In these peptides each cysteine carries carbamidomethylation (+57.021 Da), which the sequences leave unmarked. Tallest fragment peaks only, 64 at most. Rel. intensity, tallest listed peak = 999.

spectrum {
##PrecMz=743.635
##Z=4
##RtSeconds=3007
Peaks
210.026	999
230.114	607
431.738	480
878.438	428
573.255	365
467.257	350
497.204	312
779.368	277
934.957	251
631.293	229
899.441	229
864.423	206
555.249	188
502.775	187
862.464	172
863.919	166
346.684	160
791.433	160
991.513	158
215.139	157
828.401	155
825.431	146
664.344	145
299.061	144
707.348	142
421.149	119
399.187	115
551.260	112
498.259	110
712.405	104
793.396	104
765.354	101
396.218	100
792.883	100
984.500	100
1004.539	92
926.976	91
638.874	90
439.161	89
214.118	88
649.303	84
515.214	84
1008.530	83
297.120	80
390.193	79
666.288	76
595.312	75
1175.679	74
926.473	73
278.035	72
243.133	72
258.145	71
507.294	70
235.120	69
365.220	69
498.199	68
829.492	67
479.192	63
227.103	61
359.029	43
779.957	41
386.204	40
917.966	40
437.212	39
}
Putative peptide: TPEAVPPVAAAVAAAAAEESHRGAETLQEK
ID confidence: probable
Calculated monoisotopic mass: 2970.5047 Da | Cleavages seen: 11 of 29 | Precursor neutral mass: 2970.511 Da | Order not shown by the fragments: T1-A4, P7-V8, A17-K30
Annotated peaks:
| m/z | ion |
|---|---|
| 792.88 | y14++ |
| 828.40 | y15++ |
| 863.92 | y16++ |
| 899.44 | y17++ |
| 934.96 | y18++ |
| 984.50 | y19++ |
| 825.43 | y25+++ |
| 399.19 | b4 |
| 498.26 | b5 |
| 595.31 | b6 |
| 791.43 | b8 |
| 862.46 | b9 |
| 1004.54 | b11 |
| 258.15 | y2-H2O |
| 386.20 | y3-H2O |
| 864.42 | y16++ isotope |

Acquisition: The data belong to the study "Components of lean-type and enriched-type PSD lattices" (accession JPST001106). Sample conditions: organism: Rattus norvegicus. Protease used: trypsin. Peptides were fragmented with HCD and the spectra were recorded on Q Exactive.